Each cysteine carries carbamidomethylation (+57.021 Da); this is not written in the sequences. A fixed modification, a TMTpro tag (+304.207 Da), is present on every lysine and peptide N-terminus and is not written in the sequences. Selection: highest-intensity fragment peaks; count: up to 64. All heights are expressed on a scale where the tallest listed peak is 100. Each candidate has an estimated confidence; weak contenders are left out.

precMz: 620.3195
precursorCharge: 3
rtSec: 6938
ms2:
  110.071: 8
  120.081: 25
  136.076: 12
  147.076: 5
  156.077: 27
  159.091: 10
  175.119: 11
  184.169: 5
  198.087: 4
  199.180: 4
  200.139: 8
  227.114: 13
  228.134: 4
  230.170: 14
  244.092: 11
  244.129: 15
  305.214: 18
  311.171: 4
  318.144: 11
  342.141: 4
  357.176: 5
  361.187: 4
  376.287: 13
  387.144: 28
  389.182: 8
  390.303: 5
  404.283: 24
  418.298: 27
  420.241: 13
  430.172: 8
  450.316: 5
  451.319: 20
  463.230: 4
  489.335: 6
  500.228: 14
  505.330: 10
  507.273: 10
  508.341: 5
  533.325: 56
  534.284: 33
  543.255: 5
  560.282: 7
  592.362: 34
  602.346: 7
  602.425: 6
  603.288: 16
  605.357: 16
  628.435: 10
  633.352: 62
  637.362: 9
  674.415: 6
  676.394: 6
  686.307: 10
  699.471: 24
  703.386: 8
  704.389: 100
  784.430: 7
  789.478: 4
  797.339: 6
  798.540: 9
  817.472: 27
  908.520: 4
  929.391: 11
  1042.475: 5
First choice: DGGVAIIDQWICAH (prob. 99%)
Modified residues: only the fixed ones | Chemical formula: C76[13C]7H128N20[15N]2O24S | Mass error: -0.1 ppm | Backbone bonds with an ion: 11 of 13 | Protein match: GDP-fucose protein O-fucosyltransferase 2 (Pofut2, Q8VHI3) | Organism: Mus musculus | Specificity: one end was not made by the enzyme
Peak assignments: Imm-H at 110.071, y1 at 156.077, Imm-W at 159.091, y2 at 227.114, GVA internal at 228.134, DQ internal at 244.092, tag ion at 305.214, IDQ internal at 357.176, y3 at 387.144, b1 at 420.241, DQW internal at 430.172, y4 at 500.228, b3 at 534.284, IDQW internal at 543.255, a4 at 605.357, b4 at 633.352, a5 at 676.394, y5 at 686.307, b5 at 704.389, a6 at 789.478, y6-NH3 at 797.339, b6 at 817.472, y7 at 929.391, y8 at 1042.475

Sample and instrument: Sample source (organism): Mus musculus. The protease here was trypsin. Analysis was carried out on Orbitrap Fusion Lumos.